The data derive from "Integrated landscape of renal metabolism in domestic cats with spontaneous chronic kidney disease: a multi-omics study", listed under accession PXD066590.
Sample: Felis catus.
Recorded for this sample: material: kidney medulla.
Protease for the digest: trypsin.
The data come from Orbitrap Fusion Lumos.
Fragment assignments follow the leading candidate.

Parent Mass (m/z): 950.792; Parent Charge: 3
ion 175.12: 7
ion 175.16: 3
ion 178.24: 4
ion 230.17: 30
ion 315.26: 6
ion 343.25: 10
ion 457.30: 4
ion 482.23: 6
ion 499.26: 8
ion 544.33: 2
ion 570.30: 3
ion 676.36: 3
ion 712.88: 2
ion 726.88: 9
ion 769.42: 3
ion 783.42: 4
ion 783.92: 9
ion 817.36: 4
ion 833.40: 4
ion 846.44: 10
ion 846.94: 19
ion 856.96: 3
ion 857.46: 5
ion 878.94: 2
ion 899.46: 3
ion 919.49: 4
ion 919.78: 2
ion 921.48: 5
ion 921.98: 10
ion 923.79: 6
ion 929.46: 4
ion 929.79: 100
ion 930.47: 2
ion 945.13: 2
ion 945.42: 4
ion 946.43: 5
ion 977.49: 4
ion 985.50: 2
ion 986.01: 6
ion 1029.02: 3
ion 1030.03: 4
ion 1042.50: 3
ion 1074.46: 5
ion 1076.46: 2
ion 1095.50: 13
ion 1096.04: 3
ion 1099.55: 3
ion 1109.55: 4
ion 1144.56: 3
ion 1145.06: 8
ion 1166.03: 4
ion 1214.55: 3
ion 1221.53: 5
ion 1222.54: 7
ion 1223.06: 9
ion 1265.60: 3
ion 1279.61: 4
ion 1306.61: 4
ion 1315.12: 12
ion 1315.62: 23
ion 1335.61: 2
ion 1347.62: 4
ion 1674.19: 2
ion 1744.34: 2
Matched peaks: 175.12 is y(1) | 343.25 is b(1) | 457.30 is b(2) | 544.33 is b(3) | 833.40 is b(5) | 1095.50 is b(7) | 726.88 is b(8) 2+ | 783.42 is b(9) 2+ | 856.96 is b(10) 2+ | 921.48 is b(11) 2+ | 985.50 is b(12) 2+ | 1029.02 is b(13) 2+ | 1144.56 is b(15) 2+ | 499.26 is y(5)-CH4SO | 570.30 is y(6)-CH4SO | 817.36 is y(8)-CH4SO | 945.42 is y(9)-CH4SO | 1074.46 is y(10)-CH4SO | 1221.53 is y(11)-CH4SO | 315.26 is a(1) | 929.46 is prec-CH4SO 3+ | 945.13 is prec-NH3 3+ | 230.17 is intact tag | 857.46 is b(10) 2+ 13C | 921.98 is b(11) 2+ 13C | 1222.54 is y(11)-CH4SO 13C
Likeliest peptide: (tmt)-INSC(cam)EFDK(tmt)IFEQSC(cam)APGSM(ox)R
Chance of being right: 0.99
Competing matches: none
PTMs: a TMT 6/10/11-plex tag on the N-terminus, carbamidomethylation on C4, a TMT 6/10/11-plex tag on K8, carbamidomethylation on C14 and oxidation on M19; Monoisotopic mass: 2849.3552 Da; Intensity explained: 36%; Bonds covered: 13 of 19; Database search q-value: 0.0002; Taxon: Felis catus